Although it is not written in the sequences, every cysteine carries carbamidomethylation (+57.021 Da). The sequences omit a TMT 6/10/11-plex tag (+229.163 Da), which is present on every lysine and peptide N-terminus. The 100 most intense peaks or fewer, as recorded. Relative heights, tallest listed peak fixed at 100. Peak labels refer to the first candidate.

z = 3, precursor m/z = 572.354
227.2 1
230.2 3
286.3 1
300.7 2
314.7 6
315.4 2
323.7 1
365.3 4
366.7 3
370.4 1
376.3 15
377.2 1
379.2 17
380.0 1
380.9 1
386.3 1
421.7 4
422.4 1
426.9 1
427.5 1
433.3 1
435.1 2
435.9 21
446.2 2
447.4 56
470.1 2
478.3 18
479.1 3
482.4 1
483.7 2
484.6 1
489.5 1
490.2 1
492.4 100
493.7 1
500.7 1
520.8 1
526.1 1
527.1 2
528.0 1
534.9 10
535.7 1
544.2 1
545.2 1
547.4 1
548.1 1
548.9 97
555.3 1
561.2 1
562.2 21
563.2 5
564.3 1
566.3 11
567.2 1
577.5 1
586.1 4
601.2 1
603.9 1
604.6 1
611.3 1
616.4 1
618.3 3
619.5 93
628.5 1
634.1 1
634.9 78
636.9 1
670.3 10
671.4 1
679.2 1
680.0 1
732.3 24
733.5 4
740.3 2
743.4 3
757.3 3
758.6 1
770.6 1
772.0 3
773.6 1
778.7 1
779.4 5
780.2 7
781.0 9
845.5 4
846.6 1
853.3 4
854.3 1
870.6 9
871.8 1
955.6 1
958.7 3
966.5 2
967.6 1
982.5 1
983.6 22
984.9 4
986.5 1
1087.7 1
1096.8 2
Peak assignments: 376.3 -> y1, 447.4 -> y2, 562.2 -> y3, 619.5 -> y4, 732.3 -> y5, 366.7 -> y5 2+, 845.5 -> y6, 958.7 -> y7, 314.7 -> b3 2+, 757.3 -> b4, 379.2 -> b4 2+, 870.6 -> b5, 435.9 -> b5 2+, 983.6 -> b6, 492.4 -> b6 2+, 548.9 -> b7 2+, 634.9 -> b9 2+, 670.3 -> b10 2+, 740.3 -> b4-NH3, 566.3 -> precursor-H2O 3+, 377.2 -> y1 iso1, 563.2 -> y3 iso1, 733.5 -> y5 iso1, 846.6 -> y6 iso1
Peptide call: RLEELLIGDAK (high)
Mods: only the fixed ones
Intensity explained: 80%
Cleavages seen: 8 of 10
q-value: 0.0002
Protein match: rRNA-processing protein EFG1 (PAPYR_4074, A0ABQ8URK5)
Position in protein: 76-86
Organism: Paratrimastix pyriformis
Neutral mass: 1714.040 Da

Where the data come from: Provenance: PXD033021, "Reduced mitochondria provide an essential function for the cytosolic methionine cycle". The analysed material came from Paratrimastix pyriformis. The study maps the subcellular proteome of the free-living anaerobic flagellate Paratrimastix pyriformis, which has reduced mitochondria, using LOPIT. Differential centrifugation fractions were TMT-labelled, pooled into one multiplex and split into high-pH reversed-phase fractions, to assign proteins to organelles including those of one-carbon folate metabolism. The sample: material: cells; tmt channels: differential centrifugation subcellular fractions (LOPIT). Enzyme: trypsin. Instrument used: Orbitrap Fusion. Fragmentation used: CID. Low-resolution MS/MS; allow 0.5 m/z on fragment masses.